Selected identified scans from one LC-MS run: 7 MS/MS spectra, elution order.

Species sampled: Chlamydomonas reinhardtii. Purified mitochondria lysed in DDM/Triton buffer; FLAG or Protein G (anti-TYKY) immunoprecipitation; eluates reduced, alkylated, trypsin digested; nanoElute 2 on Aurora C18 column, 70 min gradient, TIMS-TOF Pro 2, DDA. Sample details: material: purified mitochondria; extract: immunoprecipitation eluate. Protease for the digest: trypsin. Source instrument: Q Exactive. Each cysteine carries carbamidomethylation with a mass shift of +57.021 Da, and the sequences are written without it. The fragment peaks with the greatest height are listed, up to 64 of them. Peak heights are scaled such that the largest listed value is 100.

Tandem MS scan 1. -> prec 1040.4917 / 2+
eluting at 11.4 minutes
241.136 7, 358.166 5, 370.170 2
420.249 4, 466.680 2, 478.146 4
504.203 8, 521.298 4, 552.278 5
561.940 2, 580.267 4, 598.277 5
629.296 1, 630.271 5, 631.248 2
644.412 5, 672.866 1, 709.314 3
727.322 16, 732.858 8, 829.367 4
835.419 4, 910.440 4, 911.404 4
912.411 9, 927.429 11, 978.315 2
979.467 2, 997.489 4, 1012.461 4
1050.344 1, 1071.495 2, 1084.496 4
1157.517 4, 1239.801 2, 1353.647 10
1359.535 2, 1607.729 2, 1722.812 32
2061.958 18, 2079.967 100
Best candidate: LDEPGSQPSTASGGSSTTATTK (strong, 90%)
Neutral mass: 2078.969 Da | Residues whose order the peaks leave open: L1-E3, P4-Q7, P8-S9, G13-T17, A19-K22
Identified fragments: p (2079.967), y19 (1722.812), b7 (727.322), y15 (1353.647), y16-NH3++ (732.858), b3 (358.166), y11 (997.489), y9-H2O (835.419), y10 (910.440), y5 (521.298), b9 (911.404), b10 (1012.461), y4 (420.249), b7-H2O (709.314), y18-H2O (1607.729), y11-H2O (979.467), PGSQ internal (370.170)

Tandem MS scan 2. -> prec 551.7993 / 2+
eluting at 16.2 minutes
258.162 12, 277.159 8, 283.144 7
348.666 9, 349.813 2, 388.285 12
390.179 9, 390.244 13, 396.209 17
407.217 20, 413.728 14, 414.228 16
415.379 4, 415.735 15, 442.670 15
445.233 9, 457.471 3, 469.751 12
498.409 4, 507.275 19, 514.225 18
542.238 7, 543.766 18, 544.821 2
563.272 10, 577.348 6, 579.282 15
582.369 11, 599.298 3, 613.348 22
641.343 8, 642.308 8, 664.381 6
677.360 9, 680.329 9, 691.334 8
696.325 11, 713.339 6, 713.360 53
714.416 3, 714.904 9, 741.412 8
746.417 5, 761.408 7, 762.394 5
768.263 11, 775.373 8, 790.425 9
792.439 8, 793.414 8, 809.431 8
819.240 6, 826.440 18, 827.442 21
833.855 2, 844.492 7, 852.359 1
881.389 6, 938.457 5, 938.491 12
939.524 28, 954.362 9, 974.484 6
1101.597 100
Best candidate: YLINHVSEK (strong, 95%)
Neutral mass: 1101.584 Da | Residues whose order the peaks leave open: N4-H5, V6-S7, E8-K9
Identified fragments: y6 (713.360), y8 (939.524), a5 (613.348), b7 (827.442), y7 (826.440), b7++ (414.228), y7++ (413.728), b3 (390.244), y6-NH3 (696.325), y6-NH3++ (348.666), y4-NH3 (445.233), b2 (277.159), b5 (641.343), b7-H2O (809.431), b8-H2O (938.457)

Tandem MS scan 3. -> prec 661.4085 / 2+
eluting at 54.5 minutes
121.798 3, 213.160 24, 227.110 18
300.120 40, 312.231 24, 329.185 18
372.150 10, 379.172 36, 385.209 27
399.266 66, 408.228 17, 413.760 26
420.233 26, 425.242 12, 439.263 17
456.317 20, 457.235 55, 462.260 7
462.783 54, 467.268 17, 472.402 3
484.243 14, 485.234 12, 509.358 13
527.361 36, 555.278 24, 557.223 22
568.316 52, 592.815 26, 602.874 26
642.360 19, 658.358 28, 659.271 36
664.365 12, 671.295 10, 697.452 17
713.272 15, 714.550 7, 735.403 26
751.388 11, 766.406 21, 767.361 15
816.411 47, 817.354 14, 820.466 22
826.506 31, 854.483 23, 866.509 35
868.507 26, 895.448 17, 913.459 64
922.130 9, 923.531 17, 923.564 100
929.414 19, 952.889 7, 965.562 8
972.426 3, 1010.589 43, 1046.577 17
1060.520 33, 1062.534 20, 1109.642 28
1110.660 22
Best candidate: VLVSPEVAAVPLK (very strong, 99%)
Neutral mass: 1320.802 Da | Residues whose order the peaks leave open: V1-L2, V7-A8, P11-K13
Identified fragments: y9 (923.564), b4 (399.266), y10 (1010.589), y5 (527.361), b9 (866.509), y8 (826.506), y11 (1109.642), y8++ (413.760), y12-H2O++ (602.874), b3 (312.231), b2 (213.160), y4 (456.317), y7 (697.452), b10 (965.562)

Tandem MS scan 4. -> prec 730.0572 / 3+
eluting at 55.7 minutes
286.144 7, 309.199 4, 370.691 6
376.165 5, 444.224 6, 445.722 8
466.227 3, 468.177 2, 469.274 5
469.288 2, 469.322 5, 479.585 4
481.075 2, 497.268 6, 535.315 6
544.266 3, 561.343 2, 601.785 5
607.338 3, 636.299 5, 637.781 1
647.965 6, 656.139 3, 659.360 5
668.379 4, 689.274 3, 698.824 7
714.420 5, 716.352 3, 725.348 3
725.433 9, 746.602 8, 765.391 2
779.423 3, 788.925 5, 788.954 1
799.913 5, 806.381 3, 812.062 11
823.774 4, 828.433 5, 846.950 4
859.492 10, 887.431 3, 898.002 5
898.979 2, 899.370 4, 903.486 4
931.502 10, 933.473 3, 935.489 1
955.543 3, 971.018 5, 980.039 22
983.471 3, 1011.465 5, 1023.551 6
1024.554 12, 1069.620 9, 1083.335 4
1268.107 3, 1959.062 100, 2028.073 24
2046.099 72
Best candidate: AASPGLDELQHPLLGEQATLK (strong, 90%)
Neutral mass: 2187.150 Da | Residues whose order the peaks leave open: G5-L6, E8-H11, P12-L13, L14-K21
Identified fragments: y18 (1959.062), y19 (2046.099), y19-H2O (2028.073), y18++ (980.039), y17++ (931.502), y8 (859.492), y10 (1069.620), y19++ (1023.551), b6 (497.268), y10++ (535.315), y14++ (788.925), y12-NH3++ (659.360), a6 (469.274), y18-H2O++ (971.018), y9-NH3 (955.543)

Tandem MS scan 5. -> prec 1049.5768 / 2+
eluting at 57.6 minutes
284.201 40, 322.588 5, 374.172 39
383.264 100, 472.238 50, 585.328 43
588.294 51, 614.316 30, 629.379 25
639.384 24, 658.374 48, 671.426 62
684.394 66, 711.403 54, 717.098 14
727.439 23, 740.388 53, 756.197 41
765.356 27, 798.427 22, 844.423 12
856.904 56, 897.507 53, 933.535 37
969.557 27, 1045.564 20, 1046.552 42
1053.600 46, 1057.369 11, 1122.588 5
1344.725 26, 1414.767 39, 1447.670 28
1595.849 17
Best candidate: VALVSDVAAAGVDSATPVVGATK (strong, 90%)
Neutral mass: 2097.139 Da | Residues whose order the peaks leave open: V1-L3, S5-D6, G11-V12, D13-T16, P17-K23
Identified fragments: b4 (383.264), b7 (684.394), y7 (671.426), b10 (897.507), b12 (1053.600), b6 (585.328), b3 (284.201), y16 (1414.767), y11 (1045.564)

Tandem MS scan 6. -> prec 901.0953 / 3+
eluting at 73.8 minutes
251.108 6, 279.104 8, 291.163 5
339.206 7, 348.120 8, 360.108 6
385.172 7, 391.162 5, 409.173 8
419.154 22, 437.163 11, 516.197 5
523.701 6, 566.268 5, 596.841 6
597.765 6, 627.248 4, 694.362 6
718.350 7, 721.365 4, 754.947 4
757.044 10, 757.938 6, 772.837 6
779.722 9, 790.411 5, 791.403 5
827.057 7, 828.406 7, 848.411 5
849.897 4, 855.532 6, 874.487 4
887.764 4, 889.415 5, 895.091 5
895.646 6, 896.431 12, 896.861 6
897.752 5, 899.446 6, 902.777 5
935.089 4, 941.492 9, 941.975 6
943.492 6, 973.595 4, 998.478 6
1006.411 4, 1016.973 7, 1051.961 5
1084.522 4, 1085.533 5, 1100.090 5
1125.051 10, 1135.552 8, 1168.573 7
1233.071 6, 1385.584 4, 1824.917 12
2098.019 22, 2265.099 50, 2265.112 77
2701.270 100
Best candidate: YDSAPATDGSGTALGWTVAWKNNYR (strong, 90%)
Neutral mass: 2700.264 Da | Residues whose order the peaks leave open: Y1-S3, A6-T7, D8-W20, N22-R25
Identified fragments: p (2701.270), y21 (2265.099), b4-H2O (419.154), b4 (437.163), a4 (409.173), b3-H2O (348.120), y22++ (1168.573), y18++ (998.478), y5 (694.362), y4 (566.268), p-H2O+++ (895.091), y20++ (1084.522)

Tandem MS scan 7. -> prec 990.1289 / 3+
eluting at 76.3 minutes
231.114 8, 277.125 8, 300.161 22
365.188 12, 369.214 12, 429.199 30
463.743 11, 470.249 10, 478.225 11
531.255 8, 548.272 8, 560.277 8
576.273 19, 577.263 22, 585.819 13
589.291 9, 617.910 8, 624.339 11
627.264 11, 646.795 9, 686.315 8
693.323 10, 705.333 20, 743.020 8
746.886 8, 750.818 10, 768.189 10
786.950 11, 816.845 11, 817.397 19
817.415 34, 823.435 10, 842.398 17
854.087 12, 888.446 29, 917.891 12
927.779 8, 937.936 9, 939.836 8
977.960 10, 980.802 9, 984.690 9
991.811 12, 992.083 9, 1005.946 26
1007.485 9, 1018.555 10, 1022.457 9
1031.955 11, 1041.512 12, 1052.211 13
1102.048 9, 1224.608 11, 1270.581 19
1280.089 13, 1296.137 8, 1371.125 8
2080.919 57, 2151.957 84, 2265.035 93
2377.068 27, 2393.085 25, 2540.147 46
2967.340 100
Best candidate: DLAEFQLAATLYNAMLENNCSEHASR (strong, 90%)
Neutral mass: 2967.365 Da | Residues whose order the peaks leave open: D1-A3, A9-Y12, N13-C20, S21-E22, H23-R26
Identified fragments: y20 (2265.035), y19 (2151.957), y18 (2080.919), y22 (2540.147), b7 (817.415), b4 (429.199), b8 (888.446), y21 (2393.085), b3 (300.161), b5 (576.273), y22++ (1270.581), y14++ (816.845), y18-H2O++ (1031.955), y4 (470.249), y13-H2O++ (750.818), y6 (686.315), a5 (548.272)